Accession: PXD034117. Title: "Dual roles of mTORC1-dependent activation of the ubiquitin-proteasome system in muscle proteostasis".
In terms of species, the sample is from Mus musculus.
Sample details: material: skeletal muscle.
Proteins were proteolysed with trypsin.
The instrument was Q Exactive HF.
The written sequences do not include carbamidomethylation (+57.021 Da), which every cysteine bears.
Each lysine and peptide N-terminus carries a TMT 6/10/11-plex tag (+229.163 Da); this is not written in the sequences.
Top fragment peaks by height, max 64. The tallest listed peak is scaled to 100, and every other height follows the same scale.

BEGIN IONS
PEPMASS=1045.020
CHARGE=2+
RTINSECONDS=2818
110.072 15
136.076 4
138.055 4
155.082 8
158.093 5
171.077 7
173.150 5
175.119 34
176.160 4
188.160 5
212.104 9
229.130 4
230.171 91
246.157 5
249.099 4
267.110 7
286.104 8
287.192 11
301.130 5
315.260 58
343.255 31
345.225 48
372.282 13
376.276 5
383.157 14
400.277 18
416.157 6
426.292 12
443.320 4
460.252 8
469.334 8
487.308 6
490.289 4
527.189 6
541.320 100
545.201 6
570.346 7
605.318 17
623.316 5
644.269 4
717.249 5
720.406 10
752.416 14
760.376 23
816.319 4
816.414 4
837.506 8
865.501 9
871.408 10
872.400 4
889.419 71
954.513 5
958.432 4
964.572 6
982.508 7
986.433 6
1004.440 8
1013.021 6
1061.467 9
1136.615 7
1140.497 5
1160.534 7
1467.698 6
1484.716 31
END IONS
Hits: {"IM[Oxidation]DPNIVGN[Deamidated]EHYDVAR": "99%"}
Molecular formula: C87[13C]4H142N23[15N]O30S
Share of listed intensity explained: 79%
Cleavages seen: 14 of 15
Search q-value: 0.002
Species: Mus musculus
Measured neutral mass: 2088.025 Da
Order taken from the database: P4-N5
Ions assigned: 110.072 immonium H; 136.076 immonium Y; 158.093 y1-NH3; 175.119 y1; 212.104 PN internal; 229.130 y2-NH3; 230.171 intact tag; 246.157 y2; 249.099 EH-H2O internal; 267.110 EH internal; 301.130 HY internal; 315.260 a1; 343.255 b1; 345.225 y3; 416.157 HYD internal; 426.292 b2-CH4SO; 460.252 y4; 490.289 b2; 541.320 b3-CH4SO; 545.201 N[Deamidated]EHY internal; 605.318 b3; 623.316 y5; 752.416 b5-CH4SO; 760.376 y6; 816.414 b5; 865.501 b6-CH4SO; 871.408 y7-H2O; 889.419 y7; 964.572 b7-CH4SO; 986.433 y8-H2O; 1004.440 y8; 1013.021 parent-CH4SO(2+); 1061.467 y9; 1136.615 b9-CH4SO; 1160.534 y10; 1467.698 y13-NH3; 1484.716 y13